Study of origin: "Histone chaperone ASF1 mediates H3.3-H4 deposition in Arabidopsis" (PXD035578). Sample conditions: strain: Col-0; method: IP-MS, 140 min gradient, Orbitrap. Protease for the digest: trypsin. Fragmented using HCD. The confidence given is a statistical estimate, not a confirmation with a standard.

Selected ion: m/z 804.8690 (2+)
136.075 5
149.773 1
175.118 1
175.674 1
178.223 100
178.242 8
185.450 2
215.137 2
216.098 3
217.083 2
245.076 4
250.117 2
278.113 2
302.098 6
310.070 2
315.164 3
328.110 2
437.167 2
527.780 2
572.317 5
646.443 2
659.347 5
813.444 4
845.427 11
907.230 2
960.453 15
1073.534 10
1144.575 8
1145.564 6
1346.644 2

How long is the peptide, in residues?
The peptide has 15 residues.

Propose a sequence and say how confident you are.
DEGYAIDWSPATAGR (prob. 0.99)

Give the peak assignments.
175.118  y1
572.317  y6
659.347  y7
845.427  y8
960.453  y9
1073.534  y10
1144.575  y11
245.076  b2
302.098  b3
1346.644  y13-H2O
217.083  a2
136.075  immonium Y

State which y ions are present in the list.
y1, y6, y7, y8, y9, y10 and y11.

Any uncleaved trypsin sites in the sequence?
It has none.

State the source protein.
Protein HEAT STRESS TOLERANT DWD 1 (HTD1, Q9ZUN8), residues 224 to 238 (other genes whose proteins hold it: 2).

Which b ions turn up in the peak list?
b2 and b3.